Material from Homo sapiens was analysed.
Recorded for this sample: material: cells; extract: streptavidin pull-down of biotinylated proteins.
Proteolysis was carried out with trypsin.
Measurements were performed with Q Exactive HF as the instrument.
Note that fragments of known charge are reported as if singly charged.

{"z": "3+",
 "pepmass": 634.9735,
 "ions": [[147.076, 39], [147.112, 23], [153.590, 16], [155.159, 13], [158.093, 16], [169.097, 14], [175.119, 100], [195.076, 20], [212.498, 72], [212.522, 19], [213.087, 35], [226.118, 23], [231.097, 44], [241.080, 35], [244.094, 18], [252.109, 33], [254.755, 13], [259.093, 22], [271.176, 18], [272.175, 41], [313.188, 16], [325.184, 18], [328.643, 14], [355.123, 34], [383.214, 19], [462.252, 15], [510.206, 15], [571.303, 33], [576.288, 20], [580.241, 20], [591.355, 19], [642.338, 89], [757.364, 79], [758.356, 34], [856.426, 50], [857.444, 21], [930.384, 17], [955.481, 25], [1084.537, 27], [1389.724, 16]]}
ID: EENPLNHNVVDASTAHR
Estimated probability: 0.99
Chemical formula: C78H123N27O29; Precursor mass error: +0.4 ppm; Share of listed intensity explained: 53%; Backbone bonds with an ion: 8 of 16; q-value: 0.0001; Protein match: BCL-6 corepressor (BCOR, Q6W2J9); Position in protein: 47-63; Taxon: Homo sapiens
Assigned peaks:
  175.119 y1 +R
  383.214 y3 +AH
  571.303 y5 +ST
  642.338 y6 +A
  757.364 y7 +D
  856.426 y8 +V
  955.481 y9 +V
  259.093 b2 +EE
  158.093 y1-NH3
  241.080 b2-H2O
  355.123 b3-H2O
  231.097 a2
  244.094 internal EN
  252.109 internal NH
  313.188 internal NVV
  576.288 internal PLNHN